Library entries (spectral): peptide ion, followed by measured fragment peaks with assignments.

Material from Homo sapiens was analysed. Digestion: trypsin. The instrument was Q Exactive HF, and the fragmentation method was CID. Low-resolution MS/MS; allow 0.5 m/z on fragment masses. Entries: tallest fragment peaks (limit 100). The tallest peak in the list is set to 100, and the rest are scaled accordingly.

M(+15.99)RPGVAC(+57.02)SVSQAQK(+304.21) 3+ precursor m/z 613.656
216.15 <4>
281.45 <8>
287.14 <3> b2-NH3
290.19 <4>
304.18 <6> b2
325.73 <6>
380.93 <7>
383.95 <3>
388.32 <5>
389.65 <4>
394.64 <3> b7²⁺
406.47 <3>
407.34 <4>
415.46 <4>
424.65 <6>
429.35 <4>
433.23 <15> y5²⁺ or y1-H2O
433.93 <5>
438.34 <3>
450.33 <5>
451.30 <83> y1
452.29 <11> y1 isotope
455.46 <4>
464.58 <4>
473.83 <7>
478.91 <19> b9-H2O²⁺
482.58 <3>
487.94 <19> b9²⁺
520.23 <5>
522.34 <6>
523.23 <5>
526.50 <4>
531.42 <18> b10²⁺
539.80 <3>
540.49 <5>
541.52 <5>
549.96 <4>
553.34 <4>
554.31 <29>
555.27 <6>
557.31 <10> b5
560.51 <3>
561.34 <6> y2-H2O
562.37 <18> y2-NH3
563.42 <9> y2-NH3 isotope
572.46 <4>
577.44 <12>
578.47 <10>
579.40 <92> y2
580.36 <18> y2 isotope
581.25 <9>
581.96 <4>
583.18 <3>
584.61 <4>
586.52 <23>
587.47 <5>
590.23 <3>
592.44 <14>
594.57 <3>
595.31 <32> b11²⁺
595.92 <17>
598.97 <14>
601.42 <4>
602.14 <14>
604.92 <10>
622.05 <15>
622.85 <3>
628.30 <5> b6
631.02 <100> b12²⁺
632.41 <4> y3-H2O
633.34 <6>
639.45 <8>
641.85 <5> y9²⁺
649.45 <4>
650.41 <55> y3
651.38 <12> y3 isotope
662.77 <3>
680.97 <3>
685.75 <6>
686.40 <9>
695.00 <71> b13²⁺
759.66 <3>
760.53 <3>
761.43 <4> y4-NH3
768.63 <17> y12²⁺
778.46 <7> y4
779.47 <3> y4 isotope
781.97 <5>
788.36 <5> b7
789.40 <3> b7 isotope
848.47 <5> y5-NH3
865.47 <15> y5
866.51 <5> y5 isotope
875.35 <5> b8
974.42 <26> b9
975.43 <10> b9 isotope
1061.46 <8> b10
1062.44 <3> b10 isotope
1189.52 <4> b11
1260.57 <4> b12
P(correct): 95%

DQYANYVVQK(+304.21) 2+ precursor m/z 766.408
321.22 <12>
375.28 <6>
404.31 <7>
418.28 <5>
451.32 <56> y1
452.25 <7> y1 isotope
478.24 <7> b4
503.31 <8>
504.26 <6>
552.66 <16>
560.28 <13>
561.59 <13>
562.31 <12> y2-NH3
565.31 <8>
575.29 <6> b5-NH3
579.42 <73> y2
580.36 <8> y2 isotope
592.22 <8> b5
602.36 <16>
604.45 <6>
611.22 <14>
613.96 <28>
620.39 <8>
635.36 <7>
644.92 <17> y8²⁺
653.47 <6>
657.18 <5>
660.35 <7> y3-H2O
661.44 <8> y3-NH3
667.04 <8>
675.79 <25>
676.41 <5>
677.63 <9>
678.44 <100> y3
679.38 <11> y3 isotope
693.50 <11>
699.56 <5>
703.40 <6>
710.26 <6>
713.50 <13>
720.45 <7>
721.27 <9>
722.42 <17>
723.51 <7>
725.24 <6>
726.37 <12>
728.35 <8>
730.42 <17>
731.50 <28>
732.22 <6>
733.47 <27>
734.49 <60>
735.40 <16>
736.37 <7>
738.38 <19>
739.45 <7>
740.33 <9>
744.34 <20>
745.31 <16>
748.47 <70>
749.42 <12>
750.51 <8>
752.39 <6>
754.52 <12>
755.24 <21> b6
757.54 <45> parent-H2O²⁺
776.54 <7>
777.54 <37> y4
778.45 <9> y4 isotope
806.46 <6>
819.29 <8>
820.22 <7>
830.55 <10>
837.34 <35> b7-NH3
838.43 <6> b7-NH3 isotope
854.33 <32> b7
855.38 <10> b7 isotope
890.67 <7>
925.50 <6>
935.44 <21> b8-H2O
936.40 <30> b8-NH3
937.19 <6>
940.59 <15> y5
953.52 <39> b8
954.51 <8> b8 isotope
964.64 <7>
1036.47 <8>
1053.50 <6> a9
1054.62 <20> y6
1055.55 <5> y6 isotope
1064.39 <8> b9-NH3
1068.75 <7>
1071.42 <15>
1081.49 <22> b9
1082.60 <8> b9 isotope
1107.41 <6>
1125.70 <12> y7
1371.63 <7>
1374.70 <6>
1375.81 <7>
P(correct): 99%